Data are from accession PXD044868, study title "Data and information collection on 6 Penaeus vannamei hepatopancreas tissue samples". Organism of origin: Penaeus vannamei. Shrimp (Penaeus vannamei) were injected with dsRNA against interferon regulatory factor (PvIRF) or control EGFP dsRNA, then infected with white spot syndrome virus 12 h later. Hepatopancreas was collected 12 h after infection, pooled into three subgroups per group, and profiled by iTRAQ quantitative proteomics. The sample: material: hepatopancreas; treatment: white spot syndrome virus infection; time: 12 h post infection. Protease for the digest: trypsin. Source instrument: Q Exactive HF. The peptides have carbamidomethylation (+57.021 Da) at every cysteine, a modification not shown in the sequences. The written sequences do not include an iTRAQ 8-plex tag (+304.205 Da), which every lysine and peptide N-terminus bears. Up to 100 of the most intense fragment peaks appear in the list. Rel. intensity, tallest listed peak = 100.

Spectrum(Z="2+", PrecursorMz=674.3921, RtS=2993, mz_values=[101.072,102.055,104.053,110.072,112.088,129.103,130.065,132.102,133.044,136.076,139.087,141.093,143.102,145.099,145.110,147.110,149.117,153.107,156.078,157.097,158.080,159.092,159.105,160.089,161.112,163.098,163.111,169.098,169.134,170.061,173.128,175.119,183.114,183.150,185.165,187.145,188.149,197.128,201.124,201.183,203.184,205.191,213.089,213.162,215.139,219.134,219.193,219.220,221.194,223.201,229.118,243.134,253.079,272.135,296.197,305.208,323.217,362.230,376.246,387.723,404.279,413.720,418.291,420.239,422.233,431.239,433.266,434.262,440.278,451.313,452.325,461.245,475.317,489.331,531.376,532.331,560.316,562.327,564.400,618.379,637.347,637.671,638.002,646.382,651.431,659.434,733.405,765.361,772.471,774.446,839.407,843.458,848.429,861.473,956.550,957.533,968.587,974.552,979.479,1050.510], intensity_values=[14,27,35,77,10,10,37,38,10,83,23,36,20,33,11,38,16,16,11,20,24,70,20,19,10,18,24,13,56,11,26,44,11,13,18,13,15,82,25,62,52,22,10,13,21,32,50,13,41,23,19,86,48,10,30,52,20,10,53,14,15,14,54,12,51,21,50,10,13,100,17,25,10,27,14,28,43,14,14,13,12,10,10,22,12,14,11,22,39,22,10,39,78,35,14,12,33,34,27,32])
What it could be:
#1 QVNQSLLEL (probable)
Chemical formula: C52[13C]7H102N15[15N]O19 | Calculated monoisotopic mass: 1346.7712 Da | Matched intensity: 15% | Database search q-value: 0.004 | Neutral mass: 1346.770 Da | Peptide ends: one end was not made by the enzyme
Peak annotations:
- y(2)-H2O, 243.134
- b(1), 433.266
- b(5)-H2O, 843.458
- y(1), 132.102
- b(5), 861.473
- b(6), 974.552
- b(2), 532.331
- Imm-E, 102.055
- b(3), 646.382
- b(4), 774.446
- Imm-Q, 101.072
- b(6)-H2O, 956.550
- a(3), 618.379
- b(6)-NH3, 957.533